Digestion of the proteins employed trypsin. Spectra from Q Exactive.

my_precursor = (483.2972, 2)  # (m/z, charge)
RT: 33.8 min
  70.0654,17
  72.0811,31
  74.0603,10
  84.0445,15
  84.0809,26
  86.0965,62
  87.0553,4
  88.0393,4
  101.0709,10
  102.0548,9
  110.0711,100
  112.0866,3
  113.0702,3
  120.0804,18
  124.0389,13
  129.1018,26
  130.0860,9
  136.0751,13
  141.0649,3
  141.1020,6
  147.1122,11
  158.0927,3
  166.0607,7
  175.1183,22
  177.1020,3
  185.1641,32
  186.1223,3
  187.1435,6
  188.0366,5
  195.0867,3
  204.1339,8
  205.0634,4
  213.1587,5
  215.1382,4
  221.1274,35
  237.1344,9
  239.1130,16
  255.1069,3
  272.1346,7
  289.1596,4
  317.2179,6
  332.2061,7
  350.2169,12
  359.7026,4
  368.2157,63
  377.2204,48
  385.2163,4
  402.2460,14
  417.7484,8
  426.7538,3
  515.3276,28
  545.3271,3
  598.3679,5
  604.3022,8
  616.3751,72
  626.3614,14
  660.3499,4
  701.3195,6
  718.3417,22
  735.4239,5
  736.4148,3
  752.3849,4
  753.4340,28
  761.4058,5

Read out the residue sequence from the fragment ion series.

With a charge of 2+, the precursor at m/z 483.2972 amounts to 964.580 Da as a neutral molecule.

Reading from the C-terminal end, the y series starts at water plus a proton (19.018):
y1 175.1183: +156.1005 = R
y2 289.1596: +114.0413 = N
y3 402.2460: +113.0864 = L/I
y4 515.3276: +113.0816 = L/I
y5 616.3751: +101.0475 = T
y6 753.4340: +137.0589 = H
The last y ion falls 212.15 short of MH+, which corresponds to a mass that would fit L/I + V

b series (read from the N-terminus; start 1.007, a proton):
b2 213.1587: +212.1514 = a mass that would fit L/I + V
b3 350.2169: +137.0582 = H

Partial sequence: (212.1514 Da)HTLLNR. Read L as L or I.

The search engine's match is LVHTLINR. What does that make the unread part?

212.1514 Da is LV, whose residues add up to 212.152.
Its calculated mass is 964.582 Da, and the precursor gives 964.580.

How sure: 0.99
Ion assignments: imm. V (72.0811) | imm. T (74.0603) | imm. L/I (86.0965) | imm. N (87.0553) | imm. H (110.0711) | imm. R-NH3 (112.0866) | y1-NH3 (158.0927) | y1 (175.1183) | a2 (185.1641) | TL-CO internal (187.1435) | b2 (213.1587) | TL internal (215.1382) | VH internal (237.1344) | HT internal (239.1130) | y2-NH3 (272.1346) | y2 (289.1596) | b3-H2O (332.2061) | b3 (350.2169) | y6-H2O++ (368.2157) | y6++ (377.2204) | y3-NH3 (385.2163) | y3 (402.2460) | y7-H2O++ (417.7484) | y7++ (426.7538) | y4 (515.3276) | y5-H2O (598.3679) | y5 (616.3751) | y6-H2O (735.4239) | y6 (753.4340)